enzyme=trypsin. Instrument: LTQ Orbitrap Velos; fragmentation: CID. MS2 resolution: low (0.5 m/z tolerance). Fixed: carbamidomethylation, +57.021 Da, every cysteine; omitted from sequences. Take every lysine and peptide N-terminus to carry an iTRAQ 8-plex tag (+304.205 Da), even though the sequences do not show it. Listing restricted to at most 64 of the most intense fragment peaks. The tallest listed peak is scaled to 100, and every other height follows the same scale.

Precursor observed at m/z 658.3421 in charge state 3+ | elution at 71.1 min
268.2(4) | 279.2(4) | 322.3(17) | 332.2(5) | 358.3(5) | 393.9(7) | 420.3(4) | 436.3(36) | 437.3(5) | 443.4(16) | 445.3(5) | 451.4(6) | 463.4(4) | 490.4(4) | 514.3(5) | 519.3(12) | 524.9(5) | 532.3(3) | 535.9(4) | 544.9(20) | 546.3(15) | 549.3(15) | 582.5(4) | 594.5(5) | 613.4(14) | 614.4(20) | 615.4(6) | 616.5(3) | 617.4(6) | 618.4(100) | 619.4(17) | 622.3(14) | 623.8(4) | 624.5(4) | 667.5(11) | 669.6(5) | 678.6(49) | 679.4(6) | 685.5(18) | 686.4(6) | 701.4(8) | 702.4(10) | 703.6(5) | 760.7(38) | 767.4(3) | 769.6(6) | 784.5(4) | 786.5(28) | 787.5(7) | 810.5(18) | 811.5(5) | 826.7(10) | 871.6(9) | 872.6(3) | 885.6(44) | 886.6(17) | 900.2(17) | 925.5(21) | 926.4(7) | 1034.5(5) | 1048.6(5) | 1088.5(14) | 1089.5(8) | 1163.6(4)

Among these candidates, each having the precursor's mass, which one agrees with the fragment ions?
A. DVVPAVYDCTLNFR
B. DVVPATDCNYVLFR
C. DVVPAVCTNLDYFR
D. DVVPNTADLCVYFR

A (DVVPAVYDCTLNFR). Per candidate, the matched b and y ions number 17 for A, 8 for B, 10 for C and 5 for D.

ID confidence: confident
Peaks accounted for: 618.4 b3+; 678.6 y11++; 885.6 b6+; 760.7 b11-H2O++; 436.3 y3+; 786.5 b5+; 925.5 y7+; 544.9 y8++; 810.5 y6+; 322.3 y2+; 619.4 b3+ 13C; 900.2 b13++; 886.6 b6+ 13C; 443.4 b6++; 549.3 y4+; 1088.5 y8+; 519.3 b2+; 826.7 b12++; 1089.5 y8+ 13C; 926.4 y7+ 13C; 787.5 b5+ 13C; 437.3 y3+ 13C; 811.5 y6+ 13C; 594.5 y9++; 524.9 b7++; 1048.6 b7+; 1163.6 b8+; 582.5 b8++; 420.3 b1+; 463.4 y7++